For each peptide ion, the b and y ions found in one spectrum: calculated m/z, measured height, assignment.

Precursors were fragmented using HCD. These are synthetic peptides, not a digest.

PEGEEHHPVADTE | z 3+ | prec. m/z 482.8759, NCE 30
m/z: 148.060; Int: 100.0 (y1)
m/z: 227.103; Int: 18.0 (b2)
m/z: 249.108; Int: 23.0 (y2)
m/z: 408.667; Int: 37.0 (b7 2+)
m/z: 413.167; Int: 6.0 (b4)
m/z: 457.194; Int: 12.0 (b8 2+)
m/z: 506.728; Int: 46.0 (b9 2+)
m/z: 542.246; Int: 30.0 (b10 2+)
m/z: 599.760; Int: 92.0 (b11 2+)
m/z: 650.284; Int: 11.0 (b12 2+)
m/z: 679.268; Int: 19.0 (b6)
m/z: 816.327; Int: 35.0 (b7)

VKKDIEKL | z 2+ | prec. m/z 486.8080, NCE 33
m/z: 132.102; Int: 12.0 (y1)
m/z: 228.171; Int: 18.0 (b2)
m/z: 260.197; Int: 35.0 (y2)
m/z: 357.213; Int: 7.0 (b6 2+)
m/z: 373.226; Int: 7.0 (y6 2+)
m/z: 389.239; Int: 8.0 (y3)
m/z: 421.261; Int: 25.0 (b7 2+)
m/z: 437.274; Int: 57.0 (y7 2+)
m/z: 471.293; Int: 11.0 (b4)
m/z: 502.324; Int: 11.0 (y4)
m/z: 584.377; Int: 8.0 (b5)
m/z: 617.350; Int: 24.0 (y5)
m/z: 713.419; Int: 29.0 (b6)
m/z: 745.445; Int: 100.0 (y6)
m/z: 841.514; Int: 7.0 (b7)
m/z: 873.540; Int: 15.0 (y7)

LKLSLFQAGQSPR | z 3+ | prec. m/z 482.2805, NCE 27
m/z: 175.119; Int: 3.0 (y1)
m/z: 242.186; Int: 10.0 (b2)
m/z: 244.135; Int: 3.0 (y4 2+)
m/z: 272.172; Int: 9.0 (y2)
m/z: 272.646; Int: 3.0 (y5 2+)
m/z: 308.164; Int: 4.0 (y6 2+)
m/z: 351.731; Int: 5.0 (b6 2+)
m/z: 355.270; Int: 3.0 (b3)
m/z: 359.204; Int: 28.0 (y3)
m/z: 372.193; Int: 4.0 (y7 2+)
m/z: 415.760; Int: 8.0 (b7 2+)
m/z: 442.302; Int: 6.0 (b4)
m/z: 445.728; Int: 4.0 (y8 2+)
m/z: 451.279; Int: 2.0 (b8 2+)
m/z: 487.262; Int: 21.0 (y4)
m/z: 544.284; Int: 90.0 (y5)
m/z: 555.386; Int: 19.0 (b5)
m/z: 615.321; Int: 100.0 (y6)
m/z: 666.375; Int: 5.0 (y12 2+)
m/z: 702.455; Int: 18.0 (b6)
m/z: 743.379; Int: 17.0 (y7)
m/z: 830.513; Int: 9.0 (b7)
m/z: 890.448; Int: 2.0 (y8)
m/z: 901.551; Int: 2.0 (b8)

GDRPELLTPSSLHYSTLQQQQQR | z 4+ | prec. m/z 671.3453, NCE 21
m/z: 175.119; Int: 7.0 (y1)
m/z: 280.151; Int: 4.0 (y4 2+)
m/z: 303.178; Int: 10.0 (y2)
m/z: 334.672; Int: 4.0 (b6 2+)
m/z: 344.180; Int: 10.0 (y5 2+)
m/z: 391.214; Int: 22.0 (b7 2+)
m/z: 408.210; Int: 17.0 (y6 2+)
m/z: 431.236; Int: 25.0 (y3)
m/z: 441.738; Int: 81.0 (b8 2+)
m/z: 464.752; Int: 2.0 (y7 2+)
m/z: 490.264; Int: 1.0 (b9 2+)
m/z: 533.780; Int: 1.0 (b10 2+)
m/z: 555.252; Int: 3.0 (b5)
m/z: 558.791; Int: 2.0 (y9 2+)
m/z: 559.295; Int: 33.0 (y4)
m/z: 577.296; Int: 1.0 (b11 2+)
m/z: 600.971; Int: 57.0 (y15 3+)
m/z: 623.323; Int: 4.0 (b17 3+)
m/z: 634.654; Int: 16.0 (y16 3+)
m/z: 666.009; Int: 10.0 (b18 3+)
m/z: 668.336; Int: 20.0 (b6)
m/z: 672.348; Int: 41.0 (y17 3+)
m/z: 687.353; Int: 45.0 (y5)
m/z: 702.367; Int: 2.0 (b13 2+)
m/z: 708.695; Int: 6.0 (b19 3+)
m/z: 708.853; Int: 2.0 (y11 2+)
m/z: 751.382; Int: 5.0 (b20 3+)
m/z: 781.420; Int: 29.0 (b7)
m/z: 783.899; Int: 1.0 (b14 2+)
m/z: 794.068; Int: 3.0 (b21 3+)
m/z: 808.911; Int: 3.0 (y13 2+)
m/z: 815.412; Int: 16.0 (y6)
m/z: 827.415; Int: 4.0 (b15 2+)
m/z: 836.754; Int: 2.0 (b22 3+)
m/z: 852.427; Int: 3.0 (y14 2+)
m/z: 877.939; Int: 24.0 (b16 2+)
m/z: 882.468; Int: 36.0 (b8)
m/z: 900.953; Int: 100.0 (y15 2+)
m/z: 934.481; Int: 29.0 (b17 2+)
m/z: 951.477; Int: 15.0 (y16 2+)
m/z: 998.510; Int: 18.0 (b18 2+)
m/z: 1008.019; Int: 1.0 (y17 2+)
m/z: 1062.540; Int: 4.0 (b19 2+)

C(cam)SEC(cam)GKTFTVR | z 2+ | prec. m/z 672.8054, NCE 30
m/z: 175.119; Int: 100.0 (y1)
m/z: 248.070; Int: 22.0 (b2)
m/z: 377.113; Int: 20.0 (b3)
m/z: 484.753; Int: 48.0 (y8 2+)
m/z: 549.274; Int: 20.0 (y9 2+)
m/z: 592.790; Int: 27.0 (y10 2+)
m/z: 623.351; Int: 73.0 (y5)
m/z: 808.468; Int: 63.0 (y7)
m/z: 968.498; Int: 83.0 (y8)
m/z: 1097.541; Int: 43.0 (y9)